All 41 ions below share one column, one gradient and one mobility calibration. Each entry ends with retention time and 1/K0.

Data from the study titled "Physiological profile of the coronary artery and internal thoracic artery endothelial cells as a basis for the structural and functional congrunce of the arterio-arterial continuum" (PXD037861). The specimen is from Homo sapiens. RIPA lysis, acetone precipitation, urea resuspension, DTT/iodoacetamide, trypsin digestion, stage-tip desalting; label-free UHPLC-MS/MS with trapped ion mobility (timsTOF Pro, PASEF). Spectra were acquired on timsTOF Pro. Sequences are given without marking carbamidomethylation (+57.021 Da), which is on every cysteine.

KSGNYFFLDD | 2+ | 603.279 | 28.2 min | 0.914
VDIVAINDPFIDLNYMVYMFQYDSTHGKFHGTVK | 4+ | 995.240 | 46.8 min | 1.139
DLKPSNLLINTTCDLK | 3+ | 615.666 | 29.4 min | 0.935
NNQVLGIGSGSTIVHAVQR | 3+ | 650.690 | 24.2 min | 0.987
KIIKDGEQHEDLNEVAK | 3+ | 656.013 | 10.2 min | 0.947
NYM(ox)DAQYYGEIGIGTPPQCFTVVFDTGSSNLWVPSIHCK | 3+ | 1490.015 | 43.3 min | 1.251
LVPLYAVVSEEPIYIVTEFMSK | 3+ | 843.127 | 47.4 min | 1.096
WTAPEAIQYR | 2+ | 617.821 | 22.0 min | 0.944
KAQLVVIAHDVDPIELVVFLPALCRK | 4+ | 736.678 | 43.6 min | 1.043
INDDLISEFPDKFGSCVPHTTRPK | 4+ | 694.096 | 28.0 min | 0.980
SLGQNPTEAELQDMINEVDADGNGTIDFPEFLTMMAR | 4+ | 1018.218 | 47.1 min | 1.193
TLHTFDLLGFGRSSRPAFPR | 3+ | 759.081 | 31.6 min | 0.975
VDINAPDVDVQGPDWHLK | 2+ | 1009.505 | 28.5 min | 1.218
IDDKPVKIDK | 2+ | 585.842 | 8.9 min | 0.934
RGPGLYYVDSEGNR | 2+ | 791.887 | 16.0 min | 1.048
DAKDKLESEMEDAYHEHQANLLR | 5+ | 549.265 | 27.4 min | 0.881
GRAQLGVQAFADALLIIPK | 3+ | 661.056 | 43.1 min | 0.989
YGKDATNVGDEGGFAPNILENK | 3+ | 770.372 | 24.6 min | 0.942
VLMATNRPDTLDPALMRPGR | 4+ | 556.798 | 23.7 min | 0.930
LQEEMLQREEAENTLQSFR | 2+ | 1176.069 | 26.2 min | 1.270
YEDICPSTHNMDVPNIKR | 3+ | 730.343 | 19.0 min | 0.946
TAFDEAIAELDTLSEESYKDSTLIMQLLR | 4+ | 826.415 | 47.5 min | 1.081
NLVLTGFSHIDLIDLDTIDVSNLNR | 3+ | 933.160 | 44.3 min | 1.177
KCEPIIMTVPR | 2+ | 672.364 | 19.7 min | 0.984
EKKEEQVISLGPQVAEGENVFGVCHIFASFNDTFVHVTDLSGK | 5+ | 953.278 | 43.6 min | 1.139
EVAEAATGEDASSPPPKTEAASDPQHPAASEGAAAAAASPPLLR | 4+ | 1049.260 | 21.4 min | 1.274
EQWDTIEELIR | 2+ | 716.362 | 35.8 min | 1.056
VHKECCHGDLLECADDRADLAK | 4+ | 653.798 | 14.5 min | 0.957
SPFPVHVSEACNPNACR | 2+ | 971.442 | 18.2 min | 1.167
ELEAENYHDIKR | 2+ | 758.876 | 11.2 min | 1.050
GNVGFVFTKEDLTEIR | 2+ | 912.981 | 29.9 min | 1.195
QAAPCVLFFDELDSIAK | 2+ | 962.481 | 45.9 min | 1.208
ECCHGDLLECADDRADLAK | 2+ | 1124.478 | 18.3 min | 1.220
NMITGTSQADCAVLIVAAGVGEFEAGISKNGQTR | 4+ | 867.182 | 46.6 min | 1.125
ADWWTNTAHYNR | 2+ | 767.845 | 20.4 min | 1.078
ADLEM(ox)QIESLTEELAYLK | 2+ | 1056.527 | 47.0 min | 1.271
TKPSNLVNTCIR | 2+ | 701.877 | 13.6 min | 1.011
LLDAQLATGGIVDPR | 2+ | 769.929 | 27.7 min | 1.086
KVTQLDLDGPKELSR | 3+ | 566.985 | 17.3 min | 0.861
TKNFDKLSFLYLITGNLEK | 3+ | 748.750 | 40.5 min | 0.953
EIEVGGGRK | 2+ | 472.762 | 7.4 min | 0.855